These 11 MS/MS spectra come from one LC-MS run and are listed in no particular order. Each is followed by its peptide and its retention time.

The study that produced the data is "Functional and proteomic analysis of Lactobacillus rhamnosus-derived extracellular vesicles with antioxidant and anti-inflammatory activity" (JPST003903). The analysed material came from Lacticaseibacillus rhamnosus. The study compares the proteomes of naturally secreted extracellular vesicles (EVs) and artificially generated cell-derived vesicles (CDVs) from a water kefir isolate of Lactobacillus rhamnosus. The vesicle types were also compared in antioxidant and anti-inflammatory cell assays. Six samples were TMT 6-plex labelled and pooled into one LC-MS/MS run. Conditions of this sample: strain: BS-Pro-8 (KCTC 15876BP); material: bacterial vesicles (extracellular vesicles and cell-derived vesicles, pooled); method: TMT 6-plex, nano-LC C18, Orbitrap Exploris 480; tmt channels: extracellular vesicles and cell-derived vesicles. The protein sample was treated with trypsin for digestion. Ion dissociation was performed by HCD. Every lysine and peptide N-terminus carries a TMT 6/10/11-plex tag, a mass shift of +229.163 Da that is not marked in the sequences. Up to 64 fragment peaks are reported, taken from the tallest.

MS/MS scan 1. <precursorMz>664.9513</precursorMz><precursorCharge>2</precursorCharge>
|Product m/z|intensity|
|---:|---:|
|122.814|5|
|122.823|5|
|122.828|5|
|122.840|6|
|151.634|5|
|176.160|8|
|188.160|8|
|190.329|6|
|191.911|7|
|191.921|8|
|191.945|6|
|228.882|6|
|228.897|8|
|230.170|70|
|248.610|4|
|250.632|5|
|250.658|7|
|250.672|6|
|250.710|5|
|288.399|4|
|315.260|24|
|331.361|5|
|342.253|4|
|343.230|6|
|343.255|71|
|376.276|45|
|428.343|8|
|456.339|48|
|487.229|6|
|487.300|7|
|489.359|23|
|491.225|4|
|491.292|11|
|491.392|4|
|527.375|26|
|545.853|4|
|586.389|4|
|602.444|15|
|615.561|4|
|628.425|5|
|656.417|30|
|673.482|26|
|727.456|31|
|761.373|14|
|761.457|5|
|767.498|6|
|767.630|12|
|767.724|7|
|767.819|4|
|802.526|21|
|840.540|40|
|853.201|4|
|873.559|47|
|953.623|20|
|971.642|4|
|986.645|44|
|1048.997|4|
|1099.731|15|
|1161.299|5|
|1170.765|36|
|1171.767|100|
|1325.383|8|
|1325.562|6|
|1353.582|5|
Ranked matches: {"LIAEALLK": "99%"}
What each peak is: 376.276 y1, 489.359 y2, 602.444 y3, 673.482 y4, 802.526 y5, 873.559 y6, 986.645 y7, 343.255 b1, 456.339 b2, 527.375 b3, 656.417 b4, 727.456 b5, 840.540 b6, 953.623 b7, 315.260 a1, 428.343 a2, 628.425 a4, 230.170 tag ion
Recorded at 139.1 min

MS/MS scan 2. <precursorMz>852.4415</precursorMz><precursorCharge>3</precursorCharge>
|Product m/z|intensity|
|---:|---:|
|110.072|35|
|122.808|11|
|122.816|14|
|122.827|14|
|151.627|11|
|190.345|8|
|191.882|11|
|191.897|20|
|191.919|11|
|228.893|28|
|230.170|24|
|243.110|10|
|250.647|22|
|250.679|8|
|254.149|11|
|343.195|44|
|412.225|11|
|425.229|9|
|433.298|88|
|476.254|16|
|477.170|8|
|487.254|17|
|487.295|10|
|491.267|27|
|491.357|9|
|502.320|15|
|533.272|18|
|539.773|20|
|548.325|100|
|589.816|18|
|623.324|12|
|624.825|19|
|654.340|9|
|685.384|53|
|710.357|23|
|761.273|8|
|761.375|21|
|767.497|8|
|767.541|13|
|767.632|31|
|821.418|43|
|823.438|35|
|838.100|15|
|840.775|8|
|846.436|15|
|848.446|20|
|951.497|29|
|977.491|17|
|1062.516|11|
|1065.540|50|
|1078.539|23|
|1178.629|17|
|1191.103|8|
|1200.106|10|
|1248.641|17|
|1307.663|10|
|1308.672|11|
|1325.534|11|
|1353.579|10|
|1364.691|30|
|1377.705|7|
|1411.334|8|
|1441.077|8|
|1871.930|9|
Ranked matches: {"YTESLQNIEGLTEYHDGK": "99%"}
What each peak is: 433.298 y2, 548.325 y3, 685.384 y4, 343.195 y4^2+, 848.446 y5, 977.491 y6, 1078.539 y7, 539.773 y7^2+, 1248.641 y9, 624.825 y9^2+, 623.324 b3, 710.357 b4, 823.438 b5, 951.497 b6, 1065.540 b7, 1178.629 b8, 1307.663 b9, 1364.691 b10, 846.436 p-H2O^3+, 243.110 int(QN), 110.072 H immonium, 230.170 tag ion, 1308.672 b9 isotope
Recorded at 116.6 min

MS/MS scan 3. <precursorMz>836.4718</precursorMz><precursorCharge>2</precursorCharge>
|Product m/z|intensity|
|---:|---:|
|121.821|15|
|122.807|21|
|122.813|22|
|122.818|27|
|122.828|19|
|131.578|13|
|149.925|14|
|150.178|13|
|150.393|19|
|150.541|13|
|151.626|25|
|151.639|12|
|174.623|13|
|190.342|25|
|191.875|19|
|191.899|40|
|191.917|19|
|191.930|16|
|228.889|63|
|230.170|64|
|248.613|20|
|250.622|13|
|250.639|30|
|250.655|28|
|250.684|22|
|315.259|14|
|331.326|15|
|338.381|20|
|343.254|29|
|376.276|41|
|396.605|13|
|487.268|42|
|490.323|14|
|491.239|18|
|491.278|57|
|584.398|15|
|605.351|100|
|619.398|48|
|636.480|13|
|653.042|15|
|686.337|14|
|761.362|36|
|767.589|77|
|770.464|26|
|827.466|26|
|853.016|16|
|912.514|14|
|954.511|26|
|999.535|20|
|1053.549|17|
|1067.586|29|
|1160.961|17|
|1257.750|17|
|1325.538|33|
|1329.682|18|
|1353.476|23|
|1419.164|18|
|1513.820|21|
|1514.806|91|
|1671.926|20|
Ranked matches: {"LFDIGYDSGVK": "99%"}
What each peak is: 376.276 y1, 619.398 y4, 954.511 y7, 1067.586 y8, 1329.682 y10, 343.254 b1, 490.323 b2, 605.351 b3, 1053.549 b7, 315.259 a1, 827.466 p-H2O^2+, 230.170 tag ion
Recorded at 132.5 min

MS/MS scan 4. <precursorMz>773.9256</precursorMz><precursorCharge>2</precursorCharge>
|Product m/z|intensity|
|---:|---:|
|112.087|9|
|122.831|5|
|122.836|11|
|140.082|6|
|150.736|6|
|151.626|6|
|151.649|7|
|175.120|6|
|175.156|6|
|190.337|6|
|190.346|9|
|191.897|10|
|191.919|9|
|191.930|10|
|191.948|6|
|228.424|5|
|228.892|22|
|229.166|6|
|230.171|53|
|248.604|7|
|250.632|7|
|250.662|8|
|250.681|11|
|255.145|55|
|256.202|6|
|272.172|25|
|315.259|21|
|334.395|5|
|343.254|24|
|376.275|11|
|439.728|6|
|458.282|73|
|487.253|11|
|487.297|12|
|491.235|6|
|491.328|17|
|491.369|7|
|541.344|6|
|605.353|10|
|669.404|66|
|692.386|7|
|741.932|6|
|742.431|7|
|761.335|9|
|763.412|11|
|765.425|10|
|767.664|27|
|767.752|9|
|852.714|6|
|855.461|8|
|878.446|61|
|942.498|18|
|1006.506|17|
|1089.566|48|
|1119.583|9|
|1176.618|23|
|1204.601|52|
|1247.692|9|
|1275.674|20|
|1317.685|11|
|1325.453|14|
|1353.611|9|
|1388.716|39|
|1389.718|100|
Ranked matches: {"IDFSADQLGVPR": "99%"}
What each peak is: 175.120 y1, 272.172 y2, 541.344 y5, 669.404 y6, 855.461 y8, 942.498 y9, 1089.566 y10, 1204.601 y11, 343.254 b1, 458.282 b2, 605.353 b3, 692.386 b4, 763.412 b5, 878.446 b6, 1006.506 b7, 1119.583 b8, 1176.618 b9, 1275.674 b10, 255.145 y2-NH3, 315.259 a1, 765.425 p-NH3^2+, 112.087 R-NH3 immonium, 230.171 tag ion
Recorded at 120.6 min

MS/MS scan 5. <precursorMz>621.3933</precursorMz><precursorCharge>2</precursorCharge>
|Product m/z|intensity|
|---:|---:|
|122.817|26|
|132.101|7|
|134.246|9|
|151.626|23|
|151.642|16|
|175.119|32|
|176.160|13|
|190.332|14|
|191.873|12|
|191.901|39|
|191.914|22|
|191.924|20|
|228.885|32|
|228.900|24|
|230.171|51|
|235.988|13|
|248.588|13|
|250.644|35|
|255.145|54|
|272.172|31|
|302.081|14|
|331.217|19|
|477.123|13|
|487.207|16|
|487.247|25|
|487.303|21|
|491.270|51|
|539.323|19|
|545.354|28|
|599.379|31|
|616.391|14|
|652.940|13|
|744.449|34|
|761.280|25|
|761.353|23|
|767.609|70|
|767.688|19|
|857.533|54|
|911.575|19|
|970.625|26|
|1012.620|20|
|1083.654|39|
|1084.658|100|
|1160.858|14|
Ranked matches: {"TTLAQLIPR": "99%"}
What each peak is: 175.119 y1, 272.172 y2, 911.575 y8, 331.217 b1, 545.354 b3, 616.391 b4, 744.449 b5, 857.533 b6, 970.625 b7, 255.145 y2-NH3, 230.171 tag ion
Recorded at 116.6 min

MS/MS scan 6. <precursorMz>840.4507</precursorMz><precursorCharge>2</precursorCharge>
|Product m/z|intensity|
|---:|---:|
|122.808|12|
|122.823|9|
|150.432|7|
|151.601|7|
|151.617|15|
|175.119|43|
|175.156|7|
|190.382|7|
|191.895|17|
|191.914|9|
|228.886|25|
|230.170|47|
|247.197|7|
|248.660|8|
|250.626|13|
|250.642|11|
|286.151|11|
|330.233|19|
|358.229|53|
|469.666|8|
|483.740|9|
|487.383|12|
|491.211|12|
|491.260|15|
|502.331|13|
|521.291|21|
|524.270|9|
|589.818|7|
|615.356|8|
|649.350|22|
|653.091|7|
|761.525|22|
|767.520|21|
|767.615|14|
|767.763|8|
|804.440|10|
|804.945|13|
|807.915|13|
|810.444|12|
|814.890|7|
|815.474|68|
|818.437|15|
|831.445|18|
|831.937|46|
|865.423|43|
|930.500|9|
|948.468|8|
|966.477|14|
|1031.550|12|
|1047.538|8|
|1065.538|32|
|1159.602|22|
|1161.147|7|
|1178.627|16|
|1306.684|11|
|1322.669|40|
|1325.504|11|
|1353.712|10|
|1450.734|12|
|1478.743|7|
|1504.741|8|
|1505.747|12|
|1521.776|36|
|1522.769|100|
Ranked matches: {"QYQTDTVLQAQR": "99%"}
What each peak is: 175.119 y1, 615.356 y5, 815.474 y7, 930.500 y8, 1031.550 y9, 1159.602 y10, 1322.669 y11, 358.229 b1, 521.291 b2, 649.350 b3, 865.423 b5, 966.477 b6, 1065.538 b7, 1178.627 b8, 1306.684 b9, 286.151 y2-NH3, 948.468 b6-H2O, 1047.538 b7-H2O, 330.233 a1, 831.445 p-H2O^2+, 831.937 p-NH3^2+, 230.170 tag ion
Recorded at 62.7 min

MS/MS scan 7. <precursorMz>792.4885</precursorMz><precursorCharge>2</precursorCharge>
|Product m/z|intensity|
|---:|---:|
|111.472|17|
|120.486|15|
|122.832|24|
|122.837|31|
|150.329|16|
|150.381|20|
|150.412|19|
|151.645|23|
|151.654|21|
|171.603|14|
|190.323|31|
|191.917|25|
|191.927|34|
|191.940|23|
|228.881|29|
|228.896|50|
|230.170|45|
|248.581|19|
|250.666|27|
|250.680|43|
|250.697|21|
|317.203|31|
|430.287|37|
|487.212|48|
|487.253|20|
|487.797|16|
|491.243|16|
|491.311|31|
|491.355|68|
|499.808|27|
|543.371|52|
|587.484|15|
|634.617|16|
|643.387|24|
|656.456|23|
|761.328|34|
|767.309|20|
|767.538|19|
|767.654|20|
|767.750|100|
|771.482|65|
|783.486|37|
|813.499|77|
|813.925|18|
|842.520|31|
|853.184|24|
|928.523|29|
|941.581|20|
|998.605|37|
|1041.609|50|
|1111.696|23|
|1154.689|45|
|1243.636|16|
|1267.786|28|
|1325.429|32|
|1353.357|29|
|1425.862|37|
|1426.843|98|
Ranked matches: {"SIIIDAVGLLAGGR": "99%"}
What each peak is: 643.387 y7, 813.499 y9, 928.523 y10, 1041.609 y11, 1154.689 y12, 1267.786 y13, 317.203 b1, 430.287 b2, 543.371 b3, 656.456 b4, 771.482 b5, 842.520 b6, 941.581 b7, 998.605 b8, 1111.696 b9, 783.486 p-H2O^2+, 230.170 tag ion
Recorded at 154.1 min

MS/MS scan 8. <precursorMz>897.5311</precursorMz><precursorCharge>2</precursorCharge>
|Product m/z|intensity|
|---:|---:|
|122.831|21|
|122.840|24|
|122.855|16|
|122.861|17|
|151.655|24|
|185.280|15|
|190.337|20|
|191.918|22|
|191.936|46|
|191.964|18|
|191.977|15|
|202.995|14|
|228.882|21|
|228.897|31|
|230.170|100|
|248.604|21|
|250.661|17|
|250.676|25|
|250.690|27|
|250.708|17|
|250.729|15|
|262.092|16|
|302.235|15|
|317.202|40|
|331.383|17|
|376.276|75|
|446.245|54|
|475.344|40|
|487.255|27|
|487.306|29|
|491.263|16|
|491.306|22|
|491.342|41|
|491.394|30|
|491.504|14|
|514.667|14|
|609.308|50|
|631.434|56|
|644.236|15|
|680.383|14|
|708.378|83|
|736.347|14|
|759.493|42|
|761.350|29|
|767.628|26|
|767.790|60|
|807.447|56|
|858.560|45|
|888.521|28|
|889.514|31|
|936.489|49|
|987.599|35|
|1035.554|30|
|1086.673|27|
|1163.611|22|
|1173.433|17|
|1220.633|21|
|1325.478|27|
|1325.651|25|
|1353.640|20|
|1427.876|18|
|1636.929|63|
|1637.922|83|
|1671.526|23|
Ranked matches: {"SEYVVEVQGVVK": "90%"}
What each peak is: 376.276 y1, 475.344 y2, 631.434 y4, 759.493 y5, 858.560 y6, 987.599 y7, 1086.673 y8, 317.202 b1, 446.245 b2, 609.308 b3, 708.378 b4, 807.447 b5, 936.489 b6, 1035.554 b7, 1163.611 b8, 1220.633 b9, 680.383 a4, 888.521 p-H2O^2+, 230.170 tag ion
Recorded at 107.6 min

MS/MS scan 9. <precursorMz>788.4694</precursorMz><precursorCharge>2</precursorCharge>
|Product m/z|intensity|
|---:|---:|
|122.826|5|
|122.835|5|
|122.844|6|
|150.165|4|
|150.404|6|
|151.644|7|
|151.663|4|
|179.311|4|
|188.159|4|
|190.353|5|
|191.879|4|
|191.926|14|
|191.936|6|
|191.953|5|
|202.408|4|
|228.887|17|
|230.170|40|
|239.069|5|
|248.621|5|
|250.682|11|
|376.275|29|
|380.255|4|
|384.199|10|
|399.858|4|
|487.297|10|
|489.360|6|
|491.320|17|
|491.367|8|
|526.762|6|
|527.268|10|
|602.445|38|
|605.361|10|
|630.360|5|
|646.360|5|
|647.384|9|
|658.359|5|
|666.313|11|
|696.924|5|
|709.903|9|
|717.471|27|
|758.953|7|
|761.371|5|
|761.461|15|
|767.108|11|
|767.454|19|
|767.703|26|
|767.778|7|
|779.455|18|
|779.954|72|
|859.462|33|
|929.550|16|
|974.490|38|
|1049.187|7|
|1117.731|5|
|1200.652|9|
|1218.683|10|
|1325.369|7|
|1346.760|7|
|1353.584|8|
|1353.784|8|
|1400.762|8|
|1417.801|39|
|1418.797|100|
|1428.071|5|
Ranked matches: {"NFRPDDLIK": "99%"}
What each peak is: 376.275 y1, 489.360 y2, 602.445 y3, 717.471 y4, 929.550 y6, 647.384 b3, 859.462 b5, 974.490 b6, 1200.652 b8, 630.360 b3-NH3, 779.455 p-H2O^2+, 779.954 p-NH3^2+, 230.170 tag ion
Recorded at 94.0 min

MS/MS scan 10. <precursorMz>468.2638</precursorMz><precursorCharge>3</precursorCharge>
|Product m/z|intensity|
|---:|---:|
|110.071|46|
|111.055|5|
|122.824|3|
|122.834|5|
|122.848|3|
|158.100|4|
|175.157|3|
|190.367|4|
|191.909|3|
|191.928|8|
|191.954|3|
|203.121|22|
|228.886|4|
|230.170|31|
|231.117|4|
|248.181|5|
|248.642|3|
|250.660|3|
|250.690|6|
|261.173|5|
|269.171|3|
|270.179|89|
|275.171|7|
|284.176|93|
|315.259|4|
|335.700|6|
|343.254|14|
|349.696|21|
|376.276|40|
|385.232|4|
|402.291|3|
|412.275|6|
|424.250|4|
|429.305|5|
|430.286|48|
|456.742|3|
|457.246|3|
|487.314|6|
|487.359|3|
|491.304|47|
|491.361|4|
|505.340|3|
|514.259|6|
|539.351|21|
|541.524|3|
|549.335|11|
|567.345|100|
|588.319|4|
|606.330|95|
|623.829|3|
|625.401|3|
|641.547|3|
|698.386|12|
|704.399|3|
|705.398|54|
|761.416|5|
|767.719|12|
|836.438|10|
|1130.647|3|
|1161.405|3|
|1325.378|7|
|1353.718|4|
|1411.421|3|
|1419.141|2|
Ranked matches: {"LSHMVDDK": "99%"}
What each peak is: 376.276 y1, 491.304 y2, 606.330 y3, 705.398 y4, 836.438 y5, 343.254 b1, 430.286 b2, 567.345 b3, 284.176 b3^2+, 698.386 b4, 349.696 b4^2+, 456.742 b6^2+, 514.259 b7^2+, 588.319 y3-H2O, 412.275 b2-H2O, 549.335 b3-H2O, 275.171 b3-H2O^2+, 315.259 a1, 402.291 a2, 539.351 a3, 203.121 int(MV-CO), 231.117 int(MV), 110.071 H immonium, 230.170 tag ion, 457.246 b6^2+ isotope
Recorded at 62.5 min

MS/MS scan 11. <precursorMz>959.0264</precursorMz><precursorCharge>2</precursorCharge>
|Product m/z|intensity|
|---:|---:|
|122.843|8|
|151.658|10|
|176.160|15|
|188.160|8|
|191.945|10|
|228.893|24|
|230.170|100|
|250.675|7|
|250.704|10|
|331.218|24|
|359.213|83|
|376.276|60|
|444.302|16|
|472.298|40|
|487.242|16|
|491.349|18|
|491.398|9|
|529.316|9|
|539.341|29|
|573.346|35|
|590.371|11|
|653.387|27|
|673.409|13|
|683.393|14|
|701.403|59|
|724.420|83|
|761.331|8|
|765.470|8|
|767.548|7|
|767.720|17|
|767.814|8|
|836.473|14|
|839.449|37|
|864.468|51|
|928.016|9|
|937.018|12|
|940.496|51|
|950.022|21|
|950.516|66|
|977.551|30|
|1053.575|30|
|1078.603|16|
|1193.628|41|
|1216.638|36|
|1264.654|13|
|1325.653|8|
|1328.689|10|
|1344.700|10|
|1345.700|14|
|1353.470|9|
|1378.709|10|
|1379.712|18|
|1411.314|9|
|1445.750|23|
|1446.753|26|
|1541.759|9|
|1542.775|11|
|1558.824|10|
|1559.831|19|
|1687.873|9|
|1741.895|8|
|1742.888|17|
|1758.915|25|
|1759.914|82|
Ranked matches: {"ELTQYLTDANYK": "99%"}
What each peak is: 376.276 y1, 539.341 y2, 653.387 y3, 724.420 y4, 839.449 y5, 940.496 y6, 1053.575 y7, 1216.638 y8, 1344.700 y9, 1445.750 y10, 1558.824 y11, 359.213 b1, 472.298 b2, 573.346 b3, 701.403 b4, 864.468 b5, 977.551 b6, 1078.603 b7, 1193.628 b8, 1264.654 b9, 1378.709 b10, 1541.759 b11, 683.393 b4-H2O, 331.218 a1, 444.302 a2, 673.409 a4, 836.473 a5, 950.022 p-H2O^2+, 950.516 p-NH3^2+, 230.170 tag ion, 1345.700 y9 isotope, 1446.753 y10 isotope, 1542.775 b11 isotope, 1559.831 y11 isotope
Recorded at 118.7 min